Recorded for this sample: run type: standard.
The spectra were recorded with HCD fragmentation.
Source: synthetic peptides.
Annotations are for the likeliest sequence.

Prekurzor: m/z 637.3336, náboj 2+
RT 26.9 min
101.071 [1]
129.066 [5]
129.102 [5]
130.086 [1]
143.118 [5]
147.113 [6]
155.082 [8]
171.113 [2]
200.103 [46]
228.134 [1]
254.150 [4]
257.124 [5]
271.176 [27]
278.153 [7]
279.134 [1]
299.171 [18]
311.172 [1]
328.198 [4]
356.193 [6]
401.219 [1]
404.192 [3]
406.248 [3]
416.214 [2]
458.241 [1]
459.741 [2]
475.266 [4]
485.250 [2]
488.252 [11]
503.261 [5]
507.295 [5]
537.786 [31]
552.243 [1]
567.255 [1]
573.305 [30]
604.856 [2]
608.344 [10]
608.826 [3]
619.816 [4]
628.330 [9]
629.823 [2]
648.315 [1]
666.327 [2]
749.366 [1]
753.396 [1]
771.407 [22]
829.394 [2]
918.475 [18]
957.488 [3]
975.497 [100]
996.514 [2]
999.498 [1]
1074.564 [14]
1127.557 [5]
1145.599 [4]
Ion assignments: 147.113 is y1; 278.153 is y2; 406.248 is y3; 507.295 is y4; 608.344 is y5; 771.407 is y6; 918.475 is y7; 459.741 is y7++; 975.497 is y8; 488.252 is y8++; 1074.564 is y9; 537.786 is y9++; 1145.599 is y10; 573.305 is y10++; 608.826 is y11++; 129.066 is b2; 200.103 is b3; 299.171 is b4; 356.193 is b5; 503.261 is b6; 666.327 is b7; 996.514 is b10; 1127.557 is b11; 129.102 is y1-H2O; 130.086 is y1-NH3; 753.396 is y6-H2O; 957.488 is y8-H2O; 485.250 is b6-H2O; 648.315 is b7-H2O; 749.366 is b8-H2O; 101.071 is a2; 271.176 is a4; 328.198 is a5; 475.266 is a6; 628.330 is precursor-H2O++; 143.118 is int. AV-CO; 171.113 is int. AV; 228.134 is int. AVG
Putative IDs:
* GAAVGFYTTKMK: 0.99
Modified residues: none
Precursor mass error: -0.8 ppm
Explained intensity: 91%
Bond coverage: 11 of 11
Order taken from the database: none